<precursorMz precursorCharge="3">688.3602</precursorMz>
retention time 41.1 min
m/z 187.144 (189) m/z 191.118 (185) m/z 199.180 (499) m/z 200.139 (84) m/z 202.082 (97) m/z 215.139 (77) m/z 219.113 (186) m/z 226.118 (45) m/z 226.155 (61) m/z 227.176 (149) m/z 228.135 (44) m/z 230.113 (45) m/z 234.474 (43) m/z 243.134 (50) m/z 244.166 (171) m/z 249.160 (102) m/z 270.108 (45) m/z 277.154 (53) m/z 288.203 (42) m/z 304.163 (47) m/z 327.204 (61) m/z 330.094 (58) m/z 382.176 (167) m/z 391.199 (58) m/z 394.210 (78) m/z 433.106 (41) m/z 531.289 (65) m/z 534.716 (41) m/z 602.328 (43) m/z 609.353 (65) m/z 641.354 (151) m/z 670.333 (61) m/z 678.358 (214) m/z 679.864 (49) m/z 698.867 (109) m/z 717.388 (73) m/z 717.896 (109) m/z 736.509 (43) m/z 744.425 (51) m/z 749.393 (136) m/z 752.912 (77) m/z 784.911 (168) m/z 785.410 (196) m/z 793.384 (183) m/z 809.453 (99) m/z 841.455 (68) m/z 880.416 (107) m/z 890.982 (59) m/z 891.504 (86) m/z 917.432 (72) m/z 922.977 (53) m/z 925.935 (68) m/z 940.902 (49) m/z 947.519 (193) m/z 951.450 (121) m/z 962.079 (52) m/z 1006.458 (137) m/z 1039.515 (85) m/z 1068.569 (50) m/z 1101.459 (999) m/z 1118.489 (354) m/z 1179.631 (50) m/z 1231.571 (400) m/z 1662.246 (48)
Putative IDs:
1. AFYLATN[Deamidated]GRPGPVLVDM[Oxidation]PK | favoured, 70%
2. AFYLATN[Deamidated]GRP[Oxidation]GPVLVDMPK | outside chance, 25%
Too few site-determining ions to place the modification firmly.
Source protein: Acetolactate synthase (ilvB, Q8KER5)
Observed mass: 2062.059 Da
Annotation (top candidate):
* 191.118 = a2
* 219.113 = b2
* 226.155 = y2-18
* 244.166 = y2
* 327.204 = y3-64
* 382.176 = b3
* 391.199 = y3
* 609.353 = y12-64^2
* 641.354 = y12^2
* 698.867 = y13^2
* 717.388 = y14-64^2
* 717.896 = y14-64^2 13C
* 749.393 = y14^2
* 752.912 = y15-64^2
* 784.911 = y15^2
* 785.410 = y15^2 13C
* 809.453 = y16-64^2
* 841.455 = y16^2
* 890.982 = y17-64^2
* 922.977 = y17^2
* 1068.569 = y10

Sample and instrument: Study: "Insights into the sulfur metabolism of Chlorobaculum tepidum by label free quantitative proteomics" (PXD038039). The sample was taken from Chlorobaculum tepidum TLS. Conditions of this sample: material: extracellular sulfur globules; time: 40 hours post incubation. Enzymatic digestion was performed using trypsin. Method used for fragmentation: HCD.